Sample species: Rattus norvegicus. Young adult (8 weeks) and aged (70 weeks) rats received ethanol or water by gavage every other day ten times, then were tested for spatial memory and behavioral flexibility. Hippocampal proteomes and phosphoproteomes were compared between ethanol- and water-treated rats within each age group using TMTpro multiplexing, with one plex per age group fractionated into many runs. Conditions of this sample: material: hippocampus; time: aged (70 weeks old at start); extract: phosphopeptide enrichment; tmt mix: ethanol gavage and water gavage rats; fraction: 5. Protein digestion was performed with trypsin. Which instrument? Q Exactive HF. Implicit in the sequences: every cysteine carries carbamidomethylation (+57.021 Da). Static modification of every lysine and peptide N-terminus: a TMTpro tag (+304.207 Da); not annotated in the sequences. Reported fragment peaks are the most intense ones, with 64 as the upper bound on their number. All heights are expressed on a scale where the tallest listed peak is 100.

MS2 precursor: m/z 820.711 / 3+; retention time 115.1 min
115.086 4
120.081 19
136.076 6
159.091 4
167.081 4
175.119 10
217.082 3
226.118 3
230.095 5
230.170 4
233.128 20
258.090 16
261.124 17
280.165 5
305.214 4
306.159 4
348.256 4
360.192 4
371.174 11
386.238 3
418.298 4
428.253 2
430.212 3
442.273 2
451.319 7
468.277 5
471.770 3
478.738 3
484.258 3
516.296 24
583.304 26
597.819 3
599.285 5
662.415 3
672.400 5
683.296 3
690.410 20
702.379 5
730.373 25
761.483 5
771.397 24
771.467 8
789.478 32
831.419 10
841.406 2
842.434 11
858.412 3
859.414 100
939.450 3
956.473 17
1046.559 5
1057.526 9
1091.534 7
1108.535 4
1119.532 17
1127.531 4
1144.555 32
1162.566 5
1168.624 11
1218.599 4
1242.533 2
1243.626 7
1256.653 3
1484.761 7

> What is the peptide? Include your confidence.
#1 YDFEPYVSTNAWS(ph)PIMR 99%

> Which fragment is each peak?
m/z 859.414: b4
m/z 1144.555: y10-H3PO4
m/z 583.304: b2
m/z 730.373: b3
m/z 771.397: y6-H3PO4
m/z 516.296: y4
m/z 233.128: PY-CO internal
m/z 120.081: F immonium
m/z 261.124: PY internal
m/z 1119.532: b6
m/z 956.473: b5
m/z 842.434: y7-H3PO4
m/z 175.119: y1
m/z 831.419: a4
m/z 1057.526: y9-H3PO4
m/z 1243.626: y11-H3PO4
m/z 1091.534: a6
m/z 136.076: Y immonium
m/z 468.277: b1
m/z 702.379: a3
m/z 305.214: whole tag
m/z 306.159: y2
m/z 1218.599: b7
m/z 159.091: W immonium
m/z 360.192: PYV internal
m/z 478.738: y8-H3PO4 2+
m/z 683.296: y5
m/z 841.406: b4-H2O
m/z 1242.533: y10

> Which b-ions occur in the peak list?
b1, b2, b3, b4, b5, b6 and b7.

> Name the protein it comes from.
Rho GTPase activating protein 45 (Arhgap45, A0ABK0L8V3), residues 617 to 633; it is shared, with other genes numbering 1.

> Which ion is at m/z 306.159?
That peak, m/z 306.159, is y2: the last 2 residues (MR), charge 1+.